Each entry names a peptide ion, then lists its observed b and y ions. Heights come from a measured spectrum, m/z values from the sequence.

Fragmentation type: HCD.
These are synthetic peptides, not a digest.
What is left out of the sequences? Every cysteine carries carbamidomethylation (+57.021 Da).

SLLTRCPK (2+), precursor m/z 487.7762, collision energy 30
mz:147.113 int:9 "y1"
mz:201.123 int:57 "b2"
mz:244.166 int:17 "y2"
mz:280.652 int:1 "y4++"
mz:314.207 int:5 "b3"
mz:331.176 int:5 "y5++"
mz:366.197 int:2 "b6++"
mz:387.718 int:55 "y6++"
mz:404.196 int:7 "y3"
mz:414.723 int:1 "b7++"
mz:415.255 int:1 "b4"
mz:444.260 int:27 "y7++"
mz:560.297 int:12 "y4"
mz:571.356 int:8 "b5"
mz:661.345 int:64 "y5"
mz:731.387 int:15 "b6"
mz:774.429 int:100 "y6"
mz:828.440 int:1 "b7"
mz:887.513 int:2 "y7"

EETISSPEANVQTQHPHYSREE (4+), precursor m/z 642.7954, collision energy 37
mz:259.092 int:6 "b2"
mz:360.140 int:5 "b3"
mz:459.209 int:36 "y7++"
mz:473.224 int:4 "b4"
mz:520.236 int:17 "y4"
mz:527.739 int:8 "y8++"
mz:629.294 int:5 "b17+++"
mz:641.298 int:7 "y16+++"
mz:683.299 int:21 "y5"
mz:706.321 int:7 "y11++"
mz:755.855 int:17 "y12++"
mz:812.877 int:8 "y13++"
mz:820.358 int:16 "y6"
mz:848.395 int:7 "y14++"
mz:917.411 int:100 "y7"
mz:1054.470 int:8 "y8"
mz:1283.576 int:5 "y10"

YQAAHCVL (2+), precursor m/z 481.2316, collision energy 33
mz:132.102 int:51 "y1"
mz:231.170 int:14 "y2"
mz:286.135 int:6 "b5++"
mz:292.129 int:100 "b2"
mz:363.166 int:27 "b3"
mz:366.150 int:35 "b6++"
mz:391.201 int:20 "y3"
mz:434.203 int:7 "b4"
mz:528.260 int:57 "y4"
mz:571.262 int:27 "b5"
mz:599.297 int:16 "y5"
mz:670.334 int:77 "y6"
mz:731.293 int:43 "b6"
mz:798.393 int:12 "y7"

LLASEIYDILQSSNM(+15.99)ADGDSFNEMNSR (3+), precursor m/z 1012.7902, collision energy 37
mz:175.119 int:70 "y1"
mz:227.175 int:73 "b2"
mz:262.151 int:27 "y2"
mz:298.213 int:22 "b3"
mz:376.194 int:37 "y3"
mz:507.234 int:49 "y4"
mz:514.287 int:36 "b5"
mz:636.277 int:33 "y5"
mz:750.320 int:41 "y6"
mz:897.388 int:40 "y7"
mz:905.461 int:24 "b8"
mz:984.420 int:100 "y8"
mz:1099.447 int:15 "y9"
mz:1156.469 int:95 "y10"
mz:1271.496 int:64 "y11"
mz:1342.533 int:47 "y12"

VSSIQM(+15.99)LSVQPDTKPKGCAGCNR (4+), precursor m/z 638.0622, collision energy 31
mz:175.119 int:2 "y1"
mz:187.108 int:12 "b2"
mz:274.140 int:3 "b3"
mz:387.224 int:2 "b4"
mz:416.869 int:2 "y11+++"
mz:487.563 int:18 "y13+++"
mz:506.214 int:2 "y4"
mz:510.229 int:12 "y9++"
mz:515.282 int:2 "b5"
mz:530.249 int:2 "y14+++"
mz:574.277 int:5 "y10++"
mz:577.251 int:1 "y5"
mz:592.282 int:6 "y16+++"
mz:624.800 int:19 "y11++"
mz:629.977 int:6 "y17+++"
mz:658.333 int:5 "b18+++"
mz:662.318 int:5 "b6"
mz:678.989 int:7 "y18+++"
mz:682.314 int:7 "y12++"
mz:721.675 int:7 "y19+++"
mz:730.840 int:100 "y13++"
mz:759.370 int:3 "y20+++"
mz:775.402 int:4 "b7"
mz:788.380 int:5 "y21+++"
mz:794.303 int:4 "y7"
mz:794.870 int:9 "y14++"
mz:817.391 int:5 "y22+++"
mz:844.404 int:14 "y15++"
mz:862.434 int:3 "b8"
mz:887.920 int:16 "y16++"
mz:944.462 int:9 "y17++"
mz:961.502 int:2 "b9"
mz:1017.980 int:2 "y18++"
mz:1019.451 int:16 "y9"
mz:1082.009 int:2 "y19++"
mz:1248.594 int:1 "y11"

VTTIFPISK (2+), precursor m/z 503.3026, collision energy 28
mz:147.113 int:6 "y1"
mz:201.123 int:36 "b2"
mz:234.145 int:14 "y2"
mz:296.179 int:1 "y5++"
mz:302.171 int:2 "b3"
mz:347.229 int:4 "y3"
mz:352.721 int:4 "y6++"
mz:403.245 int:2 "y7++"
mz:415.255 int:2 "b4"
mz:444.282 int:57 "y4"
mz:453.768 int:3 "y8++"
mz:591.350 int:78 "y5"
mz:659.376 int:2 "b6"
mz:704.434 int:33 "y6"
mz:805.482 int:100 "y7"
mz:906.529 int:32 "y8"

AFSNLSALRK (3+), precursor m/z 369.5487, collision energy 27
mz:147.113 int:13 "y1"
mz:219.113 int:15 "b2"
mz:287.687 int:3 "y5++"
mz:303.214 int:5 "y2"
mz:344.229 int:12 "y6++"
mz:401.251 int:15 "y7++"
mz:416.298 int:12 "y3"
mz:444.767 int:79 "y8++"
mz:487.335 int:33 "y4"
mz:518.301 int:22 "y9++"
mz:574.367 int:100 "y5"
mz:687.451 int:44 "y6"
mz:801.494 int:10 "y7"
mz:888.526 int:6 "y8"

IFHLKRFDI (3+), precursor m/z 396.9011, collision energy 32
mz:132.102 int:13 "y1"
mz:275.653 int:11 "y4++"
mz:396.242 int:6 "y6++"
mz:398.219 int:15 "b3"
mz:464.772 int:55 "y7++"
mz:529.301 int:7 "b8++"
mz:538.306 int:31 "y8++"
mz:550.298 int:29 "y4"
mz:678.393 int:85 "y5"
mz:791.477 int:100 "y6"
mz:928.536 int:7 "y7"

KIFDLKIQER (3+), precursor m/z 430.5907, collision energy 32
mz:175.119 int:20 "y1"
mz:242.186 int:12 "b2"
mz:273.156 int:2 "y4++"
mz:304.162 int:8 "y2"
mz:337.203 int:20 "y5++"
mz:373.234 int:1 "b6++"
mz:389.255 int:2 "b3"
mz:393.745 int:33 "y6++"
mz:429.776 int:1 "b7++"
mz:432.220 int:53 "y3"
mz:451.259 int:13 "y7++"
mz:504.282 int:10 "b4"
mz:524.793 int:41 "y8++"
mz:545.304 int:100 "y4"
mz:558.327 int:1 "b9++"
mz:581.335 int:16 "y9++"
mz:617.366 int:7 "b5"
mz:673.399 int:29 "y5"
mz:745.461 int:2 "b6"
mz:786.483 int:12 "y6"
mz:901.510 int:14 "y7"
mz:1048.579 int:4 "y8"

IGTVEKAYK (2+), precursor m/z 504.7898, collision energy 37
mz:147.113 int:71 "y1"
mz:171.113 int:43 "b2"
mz:272.160 int:18 "b3"
mz:310.176 int:34 "y2"
mz:369.213 int:9 "y6++"
mz:381.213 int:41 "y3"
mz:419.737 int:17 "y7++"
mz:448.248 int:23 "y8++"
mz:509.308 int:46 "y4"
mz:638.351 int:74 "y5"
mz:699.404 int:4 "b7"
mz:737.419 int:36 "y6"
mz:838.467 int:27 "y7"
mz:895.488 int:100 "y8"

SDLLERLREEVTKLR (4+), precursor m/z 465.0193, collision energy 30
mz:144.605 int:1 "y2++"
mz:175.119 int:12 "y1"
mz:203.066 int:37 "b2"
mz:208.653 int:5 "y3++"
mz:259.176 int:12 "y4++"
mz:288.203 int:30 "y2"
mz:308.711 int:14 "y5++"
mz:316.150 int:6 "b3"
mz:344.205 int:1 "y8+++"
mz:371.540 int:1 "b9+++"
mz:373.232 int:2 "y6++"
mz:381.900 int:1 "y9+++"
mz:414.554 int:4 "b10+++"
mz:416.298 int:18 "y3"
mz:429.234 int:1 "b4"
mz:433.933 int:18 "y10+++"
mz:437.753 int:1 "y7++"
mz:447.577 int:1 "b11+++"
mz:476.948 int:9 "y11+++"
mz:481.260 int:1 "b12+++"
mz:492.285 int:1 "b8++"
mz:514.642 int:33 "y12+++"
mz:515.804 int:1 "y8++"
mz:517.346 int:8 "y4"
mz:552.337 int:100 "y13+++"
mz:556.807 int:1 "b9++"
mz:561.653 int:1 "b14+++"
mz:572.346 int:1 "y9++"
mz:590.679 int:62 "y14+++"
mz:616.414 int:1 "y5"
mz:621.328 int:14 "b10++"
mz:670.862 int:9 "b11++"
mz:721.386 int:5 "b12++"
mz:745.457 int:1 "y6"
mz:785.433 int:1 "b13++"
mz:874.499 int:1 "y7"

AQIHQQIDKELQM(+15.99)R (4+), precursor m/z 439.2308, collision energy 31
mz:175.119 int:18 "y1"
mz:200.103 int:50 "b2"
mz:282.152 int:4 "y4++"
mz:313.187 int:2 "b3"
mz:322.154 int:15 "y2"
mz:410.721 int:35 "y6++"
mz:450.213 int:39 "y3"
mz:468.234 int:30 "y7++"
mz:481.245 int:100 "y11+++"
mz:518.940 int:40 "y12+++"
mz:524.776 int:25 "y8++"
mz:563.297 int:59 "y4"
mz:578.305 int:5 "b5"
mz:588.806 int:12 "y9++"
mz:652.835 int:37 "y10++"
mz:692.340 int:45 "y5"
mz:706.363 int:5 "b6"
mz:721.364 int:34 "y11++"
mz:777.906 int:2 "y12++"
mz:820.435 int:14 "y6"
mz:935.461 int:13 "y7"
mz:1048.546 int:7 "y8"
mz:1176.604 int:3 "y9"

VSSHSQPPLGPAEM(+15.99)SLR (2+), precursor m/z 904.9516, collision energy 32
mz:175.119 int:7 "y1"
mz:411.199 int:20 "b4"
mz:498.231 int:20 "b5"
mz:592.311 int:13 "y11++"
mz:626.289 int:70 "b6"
mz:723.342 int:7 "b7"
mz:768.385 int:2 "y14++"
mz:811.901 int:3 "y15++"
mz:819.403 int:6 "y7"
mz:820.395 int:3 "b8"
mz:876.424 int:16 "y8"
mz:933.479 int:3 "b9"
mz:990.500 int:2 "b10"
mz:1086.561 int:14 "y10"
mz:1087.553 int:7 "b11"
mz:1183.614 int:100 "y11"
mz:1311.673 int:7 "y12"
mz:1398.705 int:9 "y13"